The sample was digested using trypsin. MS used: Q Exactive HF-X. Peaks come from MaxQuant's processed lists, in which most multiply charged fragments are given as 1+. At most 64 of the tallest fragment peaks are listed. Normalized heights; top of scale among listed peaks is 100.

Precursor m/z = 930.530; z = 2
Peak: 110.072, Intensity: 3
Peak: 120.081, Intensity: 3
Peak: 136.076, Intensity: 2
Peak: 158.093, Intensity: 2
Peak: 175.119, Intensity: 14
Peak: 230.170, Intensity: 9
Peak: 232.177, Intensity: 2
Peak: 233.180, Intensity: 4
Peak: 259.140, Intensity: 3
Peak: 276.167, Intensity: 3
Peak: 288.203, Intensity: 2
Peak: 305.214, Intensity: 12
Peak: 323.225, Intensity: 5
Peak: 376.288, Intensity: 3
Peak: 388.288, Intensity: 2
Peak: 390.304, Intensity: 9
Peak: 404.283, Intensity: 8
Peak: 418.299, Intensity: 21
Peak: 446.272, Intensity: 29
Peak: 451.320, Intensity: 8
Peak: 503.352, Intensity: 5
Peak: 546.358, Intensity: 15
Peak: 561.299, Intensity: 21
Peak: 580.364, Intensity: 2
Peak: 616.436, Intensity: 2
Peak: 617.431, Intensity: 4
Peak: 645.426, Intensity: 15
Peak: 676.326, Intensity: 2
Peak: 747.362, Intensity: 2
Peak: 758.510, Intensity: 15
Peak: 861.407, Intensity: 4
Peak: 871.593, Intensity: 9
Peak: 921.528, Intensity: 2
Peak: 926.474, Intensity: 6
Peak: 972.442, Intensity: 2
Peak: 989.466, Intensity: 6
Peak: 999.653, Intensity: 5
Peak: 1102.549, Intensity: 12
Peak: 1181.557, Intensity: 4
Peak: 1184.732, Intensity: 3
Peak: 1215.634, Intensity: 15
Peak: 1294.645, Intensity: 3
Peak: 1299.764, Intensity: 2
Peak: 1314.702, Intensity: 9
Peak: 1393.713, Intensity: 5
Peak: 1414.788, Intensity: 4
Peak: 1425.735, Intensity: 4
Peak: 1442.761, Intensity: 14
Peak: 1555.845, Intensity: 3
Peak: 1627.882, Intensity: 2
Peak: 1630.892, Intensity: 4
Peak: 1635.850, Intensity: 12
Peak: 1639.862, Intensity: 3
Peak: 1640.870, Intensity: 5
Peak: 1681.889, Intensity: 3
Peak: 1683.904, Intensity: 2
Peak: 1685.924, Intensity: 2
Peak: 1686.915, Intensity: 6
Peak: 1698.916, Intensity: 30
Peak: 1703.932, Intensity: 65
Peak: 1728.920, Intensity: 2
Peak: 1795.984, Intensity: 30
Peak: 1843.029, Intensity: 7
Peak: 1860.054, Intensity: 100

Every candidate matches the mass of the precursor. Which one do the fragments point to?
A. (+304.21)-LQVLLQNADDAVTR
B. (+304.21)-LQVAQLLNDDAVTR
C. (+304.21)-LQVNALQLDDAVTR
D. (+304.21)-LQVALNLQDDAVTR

Answer: A ((+304.21)-LQVLLQNADDAVTR).

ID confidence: 99%
Assignments: 175.119 -> y1; 276.167 -> y2; 446.272 -> y4; 561.299 -> y5; 676.326 -> y6; 747.362 -> y7; 861.407 -> y8; 989.466 -> y9; 1102.549 -> y10; 1215.634 -> y11; 1314.702 -> y12; 1442.761 -> y13; 418.299 -> b1; 546.358 -> b2; 645.426 -> b3; 758.510 -> b4; 871.593 -> b5; 999.653 -> b6; 1184.732 -> b8; 1299.764 -> b9; 1414.788 -> b10; 158.093 -> y1-NH3; 259.140 -> y2-NH3; 972.442 -> y9-NH3; 1425.735 -> y13-NH3; 390.304 -> a1; 617.431 -> a3; 921.528 -> parent-H2O++; 1860.054 -> parent; 305.214 -> intact tag